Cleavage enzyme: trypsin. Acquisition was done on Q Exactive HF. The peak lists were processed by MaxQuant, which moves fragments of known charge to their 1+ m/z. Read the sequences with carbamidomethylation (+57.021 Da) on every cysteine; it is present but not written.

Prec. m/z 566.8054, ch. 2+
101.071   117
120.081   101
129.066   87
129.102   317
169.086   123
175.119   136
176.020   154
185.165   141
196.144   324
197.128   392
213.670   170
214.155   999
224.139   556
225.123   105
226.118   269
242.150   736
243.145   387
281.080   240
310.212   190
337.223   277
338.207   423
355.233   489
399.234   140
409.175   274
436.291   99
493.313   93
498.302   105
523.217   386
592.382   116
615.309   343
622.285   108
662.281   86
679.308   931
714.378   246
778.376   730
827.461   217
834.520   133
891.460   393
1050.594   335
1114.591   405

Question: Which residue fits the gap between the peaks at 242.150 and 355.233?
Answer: Peak-to-peak difference 113.083; matches leucine or isoleucine (L/I), residue mass 113.084.

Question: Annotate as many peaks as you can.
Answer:
- y_2+, 281.080
- y_3+, 409.175
- y_4+, 523.217
- y_5+, 622.285
- y_6+, 679.308
- y_7+, 778.376
- y_8+, 891.460
- b_2+, 242.150
- b_3+, 355.233
- y_6-CH4SO+, 615.309
- y_6-NH3+, 662.281
- y_7-CH4SO+, 714.378
- y_8-CH4SO+, 827.461
- b_2-H2O+, 224.139
- b_2-NH3+, 225.123
- b_3-H2O+, 337.223
- b_3-NH3+, 338.207
- b_4-H2O+, 436.291
- b_5-H2O+, 493.313
- b_6-H2O+, 592.382
- b_8-H2O+, 834.520
- a_1+, 101.071
- a_2+, 214.155
- int. NK, 243.145
- int. GVNK, 399.234

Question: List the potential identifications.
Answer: QLIVGVNKM(+15.99)D, 99%

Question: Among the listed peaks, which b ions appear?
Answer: b2 and b3.

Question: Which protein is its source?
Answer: Elongation factor 1-alpha 1 (EEF1A1, P68104), residues 147 to 156 (shared; other genes: 2).

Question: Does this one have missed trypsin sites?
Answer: The chain stayed uncut after K8, which makes 1.